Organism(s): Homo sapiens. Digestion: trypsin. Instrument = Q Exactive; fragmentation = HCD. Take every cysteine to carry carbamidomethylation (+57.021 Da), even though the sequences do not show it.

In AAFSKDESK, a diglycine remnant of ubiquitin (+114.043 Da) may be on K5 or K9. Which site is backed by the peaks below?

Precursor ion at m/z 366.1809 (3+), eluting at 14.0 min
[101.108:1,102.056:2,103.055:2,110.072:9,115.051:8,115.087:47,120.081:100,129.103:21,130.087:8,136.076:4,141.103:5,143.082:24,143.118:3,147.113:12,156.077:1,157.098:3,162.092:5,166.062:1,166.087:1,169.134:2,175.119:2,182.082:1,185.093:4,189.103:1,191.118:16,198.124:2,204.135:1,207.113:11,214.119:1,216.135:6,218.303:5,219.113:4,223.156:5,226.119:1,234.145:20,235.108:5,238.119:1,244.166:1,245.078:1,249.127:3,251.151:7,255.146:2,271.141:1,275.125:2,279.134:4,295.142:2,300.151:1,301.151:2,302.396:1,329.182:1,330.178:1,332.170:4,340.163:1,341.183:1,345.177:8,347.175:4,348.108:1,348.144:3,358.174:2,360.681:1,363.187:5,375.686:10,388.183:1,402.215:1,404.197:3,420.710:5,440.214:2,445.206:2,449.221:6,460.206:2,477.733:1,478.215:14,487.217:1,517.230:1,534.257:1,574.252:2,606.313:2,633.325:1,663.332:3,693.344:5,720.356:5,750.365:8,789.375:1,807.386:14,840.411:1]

The residue carrying it is K5: AAFSK[GG]DESK. On the basis of y1 at 147.113, y2 at 234.145 and y4 at 478.215, the site that fits is K5, not K9.

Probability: 99%
Annotation: 101.108 -> Imm-K, 102.056 -> Imm-E, 115.087 -> a2, 120.081 -> Imm-F, 129.103 -> y1-H2O, 130.087 -> y1-NH3, 143.082 -> b2, 147.113 -> y1, 191.118 -> internal-AF-CO, 207.113 -> internal-FS-CO, 216.135 -> y2-H2O, 219.113 -> internal-AF, 234.145 -> y2, 235.108 -> internal-FS, 245.078 -> internal-DE, 330.178 -> internal-SK[GG], 345.177 -> y3-H2O, 358.174 -> internal-K[GG]D, 360.681 -> y5(2+), 363.187 -> y3, 404.197 -> y6(2+), 445.206 -> internal-SK[GG]D, 460.206 -> y4-H2O, 477.733 -> y7(2+), 478.215 -> y4, 487.217 -> internal-K[GG]DE, 574.252 -> internal-SK[GG]DE, 720.356 -> y5, 789.375 -> y6-H2O, 807.386 -> y6